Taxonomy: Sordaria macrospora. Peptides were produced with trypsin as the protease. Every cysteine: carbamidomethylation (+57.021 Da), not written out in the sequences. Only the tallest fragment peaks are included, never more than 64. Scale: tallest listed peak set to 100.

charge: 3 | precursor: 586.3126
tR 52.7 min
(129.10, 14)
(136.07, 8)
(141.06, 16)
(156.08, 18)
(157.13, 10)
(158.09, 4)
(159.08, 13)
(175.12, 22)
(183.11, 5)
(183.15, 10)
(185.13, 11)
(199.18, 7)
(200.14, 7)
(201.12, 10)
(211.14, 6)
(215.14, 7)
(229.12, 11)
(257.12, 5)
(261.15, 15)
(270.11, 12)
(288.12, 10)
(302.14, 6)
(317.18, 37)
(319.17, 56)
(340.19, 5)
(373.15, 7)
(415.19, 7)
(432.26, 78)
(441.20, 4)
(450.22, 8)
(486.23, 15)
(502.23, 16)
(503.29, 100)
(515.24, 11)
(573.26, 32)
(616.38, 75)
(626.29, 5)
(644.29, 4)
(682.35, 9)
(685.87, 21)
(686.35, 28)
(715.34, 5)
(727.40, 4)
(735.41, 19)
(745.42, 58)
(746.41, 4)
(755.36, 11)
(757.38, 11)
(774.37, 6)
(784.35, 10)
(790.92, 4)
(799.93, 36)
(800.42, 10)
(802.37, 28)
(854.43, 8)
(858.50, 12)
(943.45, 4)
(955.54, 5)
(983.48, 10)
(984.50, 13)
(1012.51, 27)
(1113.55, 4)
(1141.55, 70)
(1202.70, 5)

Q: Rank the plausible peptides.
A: GTEVGRDSPLELALGSR
Probability correct: 99%
Lower-ranked matches: none

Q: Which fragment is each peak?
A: b2-H2O at 141.06, internal LA-CO at 157.13, y1-NH3 at 158.09, b2 at 159.08, y1 at 175.12, internal PL-CO at 183.15, internal LA at 185.13, internal EV-CO at 201.12, internal PL at 211.14, internal EV at 229.12, b3-H2O at 270.11, b3 at 288.12, y3-NH3 at 302.14, y3 at 319.17, internal PLE at 340.19, y4 at 432.26, b9-H2O 2+ at 441.20, b9 2+ at 450.22, y5 at 503.29, y6 at 616.38, y13 2+ at 685.87, b7 at 715.34, y7-H2O at 727.40, y14 2+ at 735.41, y7 at 745.42, a8 at 774.37, b8-H2O at 784.35, y15-H2O 2+ at 790.92, y15 2+ at 799.93, b8 at 802.37, y8 at 858.50, y9 at 955.54, a10 at 984.50, b10 at 1012.51, a11 at 1113.55, b11 at 1141.55

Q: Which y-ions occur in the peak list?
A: y1, y3, y4, y5, y6, y7, y8, y9, y13, y14 and y15.

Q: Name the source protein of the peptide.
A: Dolichyl-phosphate-mannose--protein mannosyltransferase (SMACR_02375, A0A8S8ZR10), residues 335 to 351.

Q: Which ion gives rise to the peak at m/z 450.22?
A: m/z 450.22 = b9 2+; the first 9 residues (GTEVGRDSP), charge 2+.